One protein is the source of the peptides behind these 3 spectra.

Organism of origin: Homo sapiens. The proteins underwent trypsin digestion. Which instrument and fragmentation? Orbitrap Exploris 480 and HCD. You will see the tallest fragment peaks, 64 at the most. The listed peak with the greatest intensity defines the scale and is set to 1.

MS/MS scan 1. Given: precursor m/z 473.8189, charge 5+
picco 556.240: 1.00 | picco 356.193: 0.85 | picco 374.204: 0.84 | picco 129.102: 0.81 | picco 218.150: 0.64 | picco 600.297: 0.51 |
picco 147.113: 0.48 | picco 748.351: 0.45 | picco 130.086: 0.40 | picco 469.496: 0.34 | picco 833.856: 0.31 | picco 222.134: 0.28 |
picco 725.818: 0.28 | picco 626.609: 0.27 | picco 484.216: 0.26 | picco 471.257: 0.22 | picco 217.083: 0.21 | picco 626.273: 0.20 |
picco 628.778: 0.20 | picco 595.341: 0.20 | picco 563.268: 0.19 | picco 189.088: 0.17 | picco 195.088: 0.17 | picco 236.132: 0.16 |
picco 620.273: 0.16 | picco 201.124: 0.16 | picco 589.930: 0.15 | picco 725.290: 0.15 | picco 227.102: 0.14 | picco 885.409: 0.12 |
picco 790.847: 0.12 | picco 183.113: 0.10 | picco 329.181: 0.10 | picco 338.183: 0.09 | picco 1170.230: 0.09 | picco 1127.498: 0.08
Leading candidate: KSASPEVSEGHENQHGQESEAK
Reliability: high, 99%
Fragment annotation: 556.24 is y15+++ | 356.19 is b4-H2O+ | 374.20 is b4+ | 129.10 is y1-H2O+ | 218.15 is y2+ | 600.30 is b6+ | 147.11 is y1+ | 748.35 is y7+ | 130.09 is y1-NH3+ | 833.86 is y15++ | 725.82 is y13++ | 484.22 is y13+++ | 471.26 is b5+ | 217.08 is int. SE | 628.78 is y11++ | 563.27 is y5+ | 189.09 is int. SE-CO | 195.09 is int. GH | 236.13 is b5++ | 201.12 is y2-NH3+ | 227.10 is int. PE | 885.41 is y8+ | 329.18 is y3-H2O+ | 1127.50 is y10+

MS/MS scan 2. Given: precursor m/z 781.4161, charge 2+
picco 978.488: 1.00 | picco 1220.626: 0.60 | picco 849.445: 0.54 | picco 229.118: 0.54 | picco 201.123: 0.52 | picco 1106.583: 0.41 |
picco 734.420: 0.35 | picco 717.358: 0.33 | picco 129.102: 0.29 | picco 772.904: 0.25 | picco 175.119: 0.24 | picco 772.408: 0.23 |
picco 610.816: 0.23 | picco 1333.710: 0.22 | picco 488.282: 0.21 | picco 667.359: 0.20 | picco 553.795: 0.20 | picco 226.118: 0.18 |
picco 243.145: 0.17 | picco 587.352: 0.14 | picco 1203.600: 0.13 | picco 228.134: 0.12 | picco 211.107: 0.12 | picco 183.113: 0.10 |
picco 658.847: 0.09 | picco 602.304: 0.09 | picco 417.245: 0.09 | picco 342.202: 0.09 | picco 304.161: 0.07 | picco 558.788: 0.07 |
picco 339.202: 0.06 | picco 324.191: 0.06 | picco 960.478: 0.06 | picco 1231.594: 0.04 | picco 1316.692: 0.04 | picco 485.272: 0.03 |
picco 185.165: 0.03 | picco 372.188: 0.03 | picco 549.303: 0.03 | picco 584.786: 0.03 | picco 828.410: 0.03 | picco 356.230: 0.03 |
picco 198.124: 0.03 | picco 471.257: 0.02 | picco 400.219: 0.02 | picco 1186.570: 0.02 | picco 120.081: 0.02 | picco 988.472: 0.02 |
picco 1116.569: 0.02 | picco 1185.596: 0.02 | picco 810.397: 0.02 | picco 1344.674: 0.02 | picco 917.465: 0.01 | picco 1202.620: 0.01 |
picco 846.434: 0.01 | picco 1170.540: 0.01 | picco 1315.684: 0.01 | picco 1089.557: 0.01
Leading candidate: EVINKEDFVALER
Reliability: high, 99%
Fragment annotation: 978.49 is y8+ | 1220.63 is y10+ | 849.45 is y7+ | 229.12 is b2+ | 201.12 is a2+ | 1106.58 is y9+ | 734.42 is y6+ | 772.90 is parent-NH3++ | 175.12 is y1+ | 772.41 is parent-H2O++ | 610.82 is y10++ | 1333.71 is y11+ | 488.28 is y4+ | 667.36 is y11++ | 553.80 is y9++ | 243.15 is int. NK | 587.35 is y5+ | 1203.60 is y10-NH3+ | 228.13 is int. IN | 211.11 is b2-H2O+ | 658.85 is y11-NH3++ | 602.30 is y10-NH3++ | 417.25 is y3+ | 342.20 is b3+ | 304.16 is y2+ | 324.19 is b3-H2O+ | 960.48 is y8-H2O+ | 1316.69 is y11-NH3+ | 485.27 is int. INKE | 372.19 is int. NKE | 828.41 is b7+ | 356.23 is int. INK | 471.26 is y4-NH3+ | 400.22 is y3-NH3+ | 120.08 is F immonium | 810.40 is b7-H2O+ | 1202.62 is y10-H2O+ | 1089.56 is y9-NH3+

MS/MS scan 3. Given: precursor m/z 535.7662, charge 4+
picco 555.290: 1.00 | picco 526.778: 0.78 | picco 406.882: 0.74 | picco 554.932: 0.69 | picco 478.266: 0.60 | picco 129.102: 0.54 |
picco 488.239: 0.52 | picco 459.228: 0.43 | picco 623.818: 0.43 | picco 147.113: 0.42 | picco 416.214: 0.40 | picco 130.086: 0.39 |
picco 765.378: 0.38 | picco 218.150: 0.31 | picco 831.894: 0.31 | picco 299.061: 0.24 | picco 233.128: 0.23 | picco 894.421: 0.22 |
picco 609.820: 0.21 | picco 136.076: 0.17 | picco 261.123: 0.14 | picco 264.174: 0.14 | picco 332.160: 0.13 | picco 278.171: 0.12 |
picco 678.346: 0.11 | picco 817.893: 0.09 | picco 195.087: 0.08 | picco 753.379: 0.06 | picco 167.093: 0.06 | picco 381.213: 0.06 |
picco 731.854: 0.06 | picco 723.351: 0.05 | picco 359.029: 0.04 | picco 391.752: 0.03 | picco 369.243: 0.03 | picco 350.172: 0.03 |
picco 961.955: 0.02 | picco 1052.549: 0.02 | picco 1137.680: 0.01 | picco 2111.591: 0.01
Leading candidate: RLREPLDGDGHESAEPYAK
Reliability: high, 99%
Fragment annotation: 555.29 is b10++ | 526.78 is b9++ | 554.93 is b15+++ | 478.27 is y4+ | 129.10 is y1-H2O+ | 488.24 is b13+++ | 459.23 is b12+++ | 623.82 is b11++ | 147.11 is y1+ | 416.21 is b11+++ | 130.09 is y1-NH3+ | 765.38 is y7+ | 218.15 is y2+ | 831.89 is b15++ | 233.13 is int. PY-CO | 894.42 is y8+ | 136.08 is Y immonium | 261.12 is int. PY | 332.16 is int. PYA | 278.17 is b4++ | 678.35 is y6+ | 195.09 is int. GH | 167.09 is int. GH-CO | 381.21 is y3+ | 731.85 is b13++ | 961.96 is b17++ | 1052.55 is b9+

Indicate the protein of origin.
Ribonuclease H1 (RNASEH1, O60930).

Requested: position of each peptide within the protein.
KSASPEVSEGHENQHGQESEAK (73-94), RLREPLDGDGHESAEPYAK (98-116), EVINKEDFVALER (237-249).

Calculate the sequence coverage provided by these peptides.
Of 286 residues, they cover 54 (19%).